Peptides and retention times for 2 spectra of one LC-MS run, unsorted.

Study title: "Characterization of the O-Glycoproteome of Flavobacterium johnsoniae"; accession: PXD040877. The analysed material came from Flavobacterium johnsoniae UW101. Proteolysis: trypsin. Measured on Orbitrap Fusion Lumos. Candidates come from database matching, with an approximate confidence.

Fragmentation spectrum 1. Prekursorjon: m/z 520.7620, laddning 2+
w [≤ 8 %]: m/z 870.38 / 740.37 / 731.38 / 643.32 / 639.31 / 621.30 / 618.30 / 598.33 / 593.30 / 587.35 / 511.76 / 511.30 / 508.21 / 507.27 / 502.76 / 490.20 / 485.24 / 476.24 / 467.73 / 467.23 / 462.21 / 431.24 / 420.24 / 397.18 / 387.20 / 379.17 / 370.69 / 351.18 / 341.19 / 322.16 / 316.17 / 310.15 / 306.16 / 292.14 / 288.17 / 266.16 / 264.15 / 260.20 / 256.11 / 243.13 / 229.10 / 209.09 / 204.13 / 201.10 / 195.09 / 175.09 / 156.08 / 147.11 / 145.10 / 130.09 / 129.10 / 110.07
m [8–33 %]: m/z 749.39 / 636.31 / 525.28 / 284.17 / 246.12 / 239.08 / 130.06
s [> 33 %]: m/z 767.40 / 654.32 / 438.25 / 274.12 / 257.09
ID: AW[Oxidation]LESPGHK (probable)
Identified fragments:
767.40  y(7)
274.12  b(2)
438.25  y(4)
654.32  y(6)
246.12  a(2)
525.28  y(5)
636.31  y(6)-H2O
749.39  y(7)-H2O
284.17  y(2)
288.17  int. W[Oxidation]L-CO
476.24  y(8)-H2O++
110.07  immonium H
147.11  y(1)
387.20  b(3)
292.14  int. PGH
266.16  y(2)-H2O
507.27  y(5)-H2O
129.10  y(1)-H2O
420.24  y(4)-H2O
341.19  y(3)
485.24  y(8)++
256.11  b(2)-H2O
379.17  int. SPGH
316.17  int. W[Oxidation]L
130.09  y(1)-NH3
243.13  int. LE
195.09  int. GH
tR = 21.0 min

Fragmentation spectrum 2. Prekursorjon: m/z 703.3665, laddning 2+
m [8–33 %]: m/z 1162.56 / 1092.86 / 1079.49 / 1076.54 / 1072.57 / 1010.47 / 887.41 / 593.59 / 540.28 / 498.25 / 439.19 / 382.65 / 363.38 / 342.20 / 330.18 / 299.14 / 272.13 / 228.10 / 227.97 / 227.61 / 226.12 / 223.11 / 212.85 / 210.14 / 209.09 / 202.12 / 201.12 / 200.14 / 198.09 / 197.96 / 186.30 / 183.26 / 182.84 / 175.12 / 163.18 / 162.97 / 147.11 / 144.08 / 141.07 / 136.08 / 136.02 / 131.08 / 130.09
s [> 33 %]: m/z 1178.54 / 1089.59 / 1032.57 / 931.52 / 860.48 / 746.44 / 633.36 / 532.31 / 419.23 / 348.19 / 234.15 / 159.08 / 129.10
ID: ASGTGTANLTIANSK (confident)
Identified fragments:
419.23  y(4)
633.36  y(6)
129.10  y(1)-H2O
1089.59  y(11)
931.52  y(9)
860.48  y(8)
348.19  y(3)
746.44  y(7)
1032.57  y(10)
234.15  y(2)
532.31  y(5)
159.08  b(2)
131.08  a(2)
147.11  y(1)
299.14  b(4)-H2O
198.09  b(3)-H2O
130.09  y(1)-NH3
1072.57  y(11)-NH3
330.18  y(3)-H2O
141.07  b(2)-H2O
tR = 24.2 min